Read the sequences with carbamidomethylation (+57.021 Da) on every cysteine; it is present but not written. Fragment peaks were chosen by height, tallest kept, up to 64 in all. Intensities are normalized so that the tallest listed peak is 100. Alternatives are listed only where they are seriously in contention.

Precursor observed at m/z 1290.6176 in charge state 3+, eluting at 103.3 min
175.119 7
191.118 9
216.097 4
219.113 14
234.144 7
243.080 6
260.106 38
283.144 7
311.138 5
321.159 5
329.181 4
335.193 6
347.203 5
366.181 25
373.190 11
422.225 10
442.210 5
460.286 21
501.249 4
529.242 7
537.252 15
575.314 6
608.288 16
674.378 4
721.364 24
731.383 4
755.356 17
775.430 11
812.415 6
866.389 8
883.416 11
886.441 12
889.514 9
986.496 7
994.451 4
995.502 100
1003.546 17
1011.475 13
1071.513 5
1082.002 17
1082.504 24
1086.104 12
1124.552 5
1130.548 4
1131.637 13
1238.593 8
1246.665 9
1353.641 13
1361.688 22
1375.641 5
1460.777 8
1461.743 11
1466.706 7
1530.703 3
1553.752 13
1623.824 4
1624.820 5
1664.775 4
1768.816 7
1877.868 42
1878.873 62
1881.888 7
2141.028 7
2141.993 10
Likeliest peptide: SIDLLDDTEYKEYKM(ox)QLSQSLDNLQQFADSTSK
How sure: 0.98
Calculated mass: 3868.8201 Da
Precursor error: +2.8 ppm
Intensity explained: 22%
Backbone bonds with an ion: 16 of 32
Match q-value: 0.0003
Observed mass: 3868.831 Da
Stretches of unproven order: S1-L5, D6-Q16, S18-Q19, S32-K33
Fragment matches: y2 234.144; y3 335.193; y4 422.225; y5 537.252; y6 608.288; y7 755.356; y8 883.416; y8^2+ 442.210; y9 1011.475; y10 1124.552; y11 1238.593; y12 1353.641; y13 1466.706; y14 1553.752; y16 1768.816; y17 1881.888; y28^2+ 1664.775; y8-NH3 866.389; y9-NH3 994.451; QLS internal 329.181

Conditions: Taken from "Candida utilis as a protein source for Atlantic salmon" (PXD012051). Taxonomy: Salmo salar. Conditions of this sample: material: blood plasma. Digestion: trypsin. MS used: Q Exactive.